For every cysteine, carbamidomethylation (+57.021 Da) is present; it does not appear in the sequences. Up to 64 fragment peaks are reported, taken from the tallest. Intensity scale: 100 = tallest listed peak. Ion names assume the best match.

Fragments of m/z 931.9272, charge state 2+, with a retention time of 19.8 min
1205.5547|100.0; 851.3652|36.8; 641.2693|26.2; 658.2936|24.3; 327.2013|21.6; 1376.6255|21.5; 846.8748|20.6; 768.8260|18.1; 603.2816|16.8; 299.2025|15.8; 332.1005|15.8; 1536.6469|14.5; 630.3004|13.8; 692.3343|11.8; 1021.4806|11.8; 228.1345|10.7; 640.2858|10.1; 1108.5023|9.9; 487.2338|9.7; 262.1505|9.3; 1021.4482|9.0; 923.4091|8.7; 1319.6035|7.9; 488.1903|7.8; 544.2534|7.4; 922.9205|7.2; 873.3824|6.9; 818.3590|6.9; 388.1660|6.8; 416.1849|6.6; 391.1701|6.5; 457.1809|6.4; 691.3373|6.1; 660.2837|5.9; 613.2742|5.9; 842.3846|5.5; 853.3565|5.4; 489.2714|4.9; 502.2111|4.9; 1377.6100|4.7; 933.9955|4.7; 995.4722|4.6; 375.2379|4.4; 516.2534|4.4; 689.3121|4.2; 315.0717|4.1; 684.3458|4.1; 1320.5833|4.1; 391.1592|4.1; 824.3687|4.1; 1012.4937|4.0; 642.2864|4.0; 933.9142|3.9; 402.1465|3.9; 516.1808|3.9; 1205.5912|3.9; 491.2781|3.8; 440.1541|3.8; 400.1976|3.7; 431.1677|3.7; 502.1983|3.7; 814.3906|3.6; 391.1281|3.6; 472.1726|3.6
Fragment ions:
mz,ion
262.15,y(2)
375.24,y(3)
489.27,y(4)
691.34,y(6)
851.37,y(7)
1021.48,y(9)
1108.50,y(10)
1205.55,y(11)
603.28,y(11)(2+)
1319.60,y(12)
1376.63,y(13)
1536.65,y(14)
768.83,y(14)(2+)
818.36,y(15)(2+)
846.87,y(16)(2+)
228.13,b(3)
327.20,b(4)
487.23,b(5)
544.25,b(6)
658.29,b(7)
842.38,b(9)
1012.49,b(11)
640.29,b(7)-18
641.27,b(7)-17
824.37,b(9)-18
995.47,b(11)-17
630.30,a(7)
814.39,a(9)
922.92,precursor-18(2+)
923.41,precursor-17(2+)
332.10,internal CGN
431.17,internal VCGN
Best hit: AVGVCGNPSGLCSDNISR (confidence 0.99)
Modified residues: only the fixed ones
Chemical formula: C73H123N25O28S2
Mass error: -0.7 ppm
Matched intensity: 73%
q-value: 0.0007

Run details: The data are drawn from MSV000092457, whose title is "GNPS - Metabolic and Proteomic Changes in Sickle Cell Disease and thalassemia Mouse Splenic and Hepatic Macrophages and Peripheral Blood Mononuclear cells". Biological source: Mus musculus. The proteins underwent trypsin digestion. Spectra were acquired on timsTOF Pro 2.